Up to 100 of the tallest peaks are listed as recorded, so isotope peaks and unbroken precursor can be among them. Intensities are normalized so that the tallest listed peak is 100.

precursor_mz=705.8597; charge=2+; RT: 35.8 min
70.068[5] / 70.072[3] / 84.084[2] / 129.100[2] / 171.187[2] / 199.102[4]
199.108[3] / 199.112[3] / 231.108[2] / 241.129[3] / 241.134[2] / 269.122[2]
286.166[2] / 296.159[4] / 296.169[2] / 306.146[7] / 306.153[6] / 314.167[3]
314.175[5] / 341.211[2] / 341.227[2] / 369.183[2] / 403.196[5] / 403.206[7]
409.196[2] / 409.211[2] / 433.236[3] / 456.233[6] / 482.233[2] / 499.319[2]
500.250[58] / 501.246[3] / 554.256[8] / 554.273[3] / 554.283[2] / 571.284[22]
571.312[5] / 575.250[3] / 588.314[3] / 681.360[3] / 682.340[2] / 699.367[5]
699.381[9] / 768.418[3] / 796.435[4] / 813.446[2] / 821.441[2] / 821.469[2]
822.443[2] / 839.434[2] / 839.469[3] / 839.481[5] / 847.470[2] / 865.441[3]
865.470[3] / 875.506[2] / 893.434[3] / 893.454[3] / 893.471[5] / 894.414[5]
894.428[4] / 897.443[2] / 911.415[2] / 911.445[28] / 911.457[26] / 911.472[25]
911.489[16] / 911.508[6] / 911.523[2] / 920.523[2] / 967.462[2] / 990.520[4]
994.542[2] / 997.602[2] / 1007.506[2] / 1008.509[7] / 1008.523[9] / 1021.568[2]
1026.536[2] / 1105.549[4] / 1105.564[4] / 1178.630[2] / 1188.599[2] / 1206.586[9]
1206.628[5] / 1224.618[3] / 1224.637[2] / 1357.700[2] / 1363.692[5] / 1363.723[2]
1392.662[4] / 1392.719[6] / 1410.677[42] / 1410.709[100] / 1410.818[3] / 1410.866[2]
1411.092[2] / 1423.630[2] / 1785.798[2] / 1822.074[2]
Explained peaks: 306.15: y2 +TW | 403.20: y3 +P | 500.25: y4 +P | 571.28: b5 | 699.38: b6 +K | 796.44: b7 +P | 911.46: b8 +D | 456.23: b8^2 | 1008.51: b9 +P | 1105.56: b10 +P | 1206.63: b11 +T | 482.23: y4-H2O | 554.27: y10-H2O^2 | 269.12: b2-NH3 | 554.26: b5-NH3 | 681.36: b6-H2O | 893.45: b8-H2O | 894.43: b8-NH3 | 1188.60: b11-H2O | 1410.71: precursor | 296.16: PPT internal
Interpretation: REGIDKPDPPTW 99%
Backbone bonds with an ion: 7 of 11; Protein match: Interferon regulatory factor 4 (IRF4, Q15306); Species: Homo sapiens; Observed mass: 1409.705 Da; Residues the ladder does not order: R1-D5

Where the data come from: The sample is from Homo sapiens. Recorded for this sample: strain: LCL 721.220; material: B-lymphoblast cell line; genotype: HLA-B*44:02 with tapasin; extract: MHC class I immunoaffinity purified peptides, acid eluted; fraction: 5. No protease step here; the peptides were measured undigested. The instrument used was TripleTOF 5600.